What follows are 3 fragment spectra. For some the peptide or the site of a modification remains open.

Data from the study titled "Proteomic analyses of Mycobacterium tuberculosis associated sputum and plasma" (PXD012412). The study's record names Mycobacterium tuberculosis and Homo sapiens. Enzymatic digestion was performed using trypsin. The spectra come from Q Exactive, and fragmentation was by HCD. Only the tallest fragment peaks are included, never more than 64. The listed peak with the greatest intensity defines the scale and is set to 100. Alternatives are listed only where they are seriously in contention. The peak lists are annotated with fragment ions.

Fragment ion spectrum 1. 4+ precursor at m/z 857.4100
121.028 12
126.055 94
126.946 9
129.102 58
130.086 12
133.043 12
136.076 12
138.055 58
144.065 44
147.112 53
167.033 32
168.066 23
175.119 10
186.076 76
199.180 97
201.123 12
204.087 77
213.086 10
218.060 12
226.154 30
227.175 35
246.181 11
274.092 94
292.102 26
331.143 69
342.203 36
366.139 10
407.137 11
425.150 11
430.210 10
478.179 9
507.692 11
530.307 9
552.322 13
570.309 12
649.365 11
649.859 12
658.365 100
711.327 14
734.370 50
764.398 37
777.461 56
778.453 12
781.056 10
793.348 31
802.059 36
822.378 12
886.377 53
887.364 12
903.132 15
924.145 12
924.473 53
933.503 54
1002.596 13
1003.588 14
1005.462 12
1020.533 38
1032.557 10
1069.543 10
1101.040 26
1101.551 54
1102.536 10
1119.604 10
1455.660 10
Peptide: unassigned
Neutral mass: 3425.611 Da

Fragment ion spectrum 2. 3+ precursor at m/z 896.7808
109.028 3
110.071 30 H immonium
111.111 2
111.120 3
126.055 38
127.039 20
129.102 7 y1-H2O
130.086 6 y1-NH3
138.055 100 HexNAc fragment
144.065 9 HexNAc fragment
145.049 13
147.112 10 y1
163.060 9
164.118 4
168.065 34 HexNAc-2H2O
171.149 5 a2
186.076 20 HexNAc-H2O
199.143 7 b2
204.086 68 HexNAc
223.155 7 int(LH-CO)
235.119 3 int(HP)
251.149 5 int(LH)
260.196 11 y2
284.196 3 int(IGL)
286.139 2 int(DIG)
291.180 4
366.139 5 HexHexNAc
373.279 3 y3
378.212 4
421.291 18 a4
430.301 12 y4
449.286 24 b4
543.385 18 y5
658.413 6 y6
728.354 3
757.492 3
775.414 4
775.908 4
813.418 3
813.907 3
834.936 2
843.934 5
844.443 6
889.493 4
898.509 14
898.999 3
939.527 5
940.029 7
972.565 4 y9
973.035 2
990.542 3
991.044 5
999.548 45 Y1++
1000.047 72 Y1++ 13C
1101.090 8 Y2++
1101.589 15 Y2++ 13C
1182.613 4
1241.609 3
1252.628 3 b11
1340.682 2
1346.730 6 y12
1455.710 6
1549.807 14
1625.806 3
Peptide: VVLHPN(HexNAc2Hex3)YSQVDIGLIK selected as M+1
Conf.: high, 90%
Source protein: Haptoglobin (HP, P00738)
Neutral mass: 2687.321 Da (M+1 peak)

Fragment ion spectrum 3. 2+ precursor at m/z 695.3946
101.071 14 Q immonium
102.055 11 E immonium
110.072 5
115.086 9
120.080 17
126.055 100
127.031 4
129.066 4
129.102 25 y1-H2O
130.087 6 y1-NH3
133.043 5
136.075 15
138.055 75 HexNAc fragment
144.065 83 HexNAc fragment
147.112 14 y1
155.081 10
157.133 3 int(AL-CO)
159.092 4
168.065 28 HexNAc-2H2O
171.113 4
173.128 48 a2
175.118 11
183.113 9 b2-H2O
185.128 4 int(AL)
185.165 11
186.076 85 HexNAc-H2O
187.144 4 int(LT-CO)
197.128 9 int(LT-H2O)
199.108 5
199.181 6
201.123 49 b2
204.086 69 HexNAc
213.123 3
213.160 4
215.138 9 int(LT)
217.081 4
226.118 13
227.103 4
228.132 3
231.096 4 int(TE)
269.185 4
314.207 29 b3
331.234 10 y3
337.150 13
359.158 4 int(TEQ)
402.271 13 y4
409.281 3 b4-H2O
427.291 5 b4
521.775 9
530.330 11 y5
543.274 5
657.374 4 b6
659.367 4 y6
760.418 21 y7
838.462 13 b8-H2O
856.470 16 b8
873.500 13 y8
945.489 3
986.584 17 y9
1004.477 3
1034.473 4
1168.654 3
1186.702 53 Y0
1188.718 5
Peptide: SILLTEQALAK + O-linked sugar of composition HexNAc1 (+203.079 Da) (site open)
Conf.: high, 90%
Neutral mass: 1388.775 Da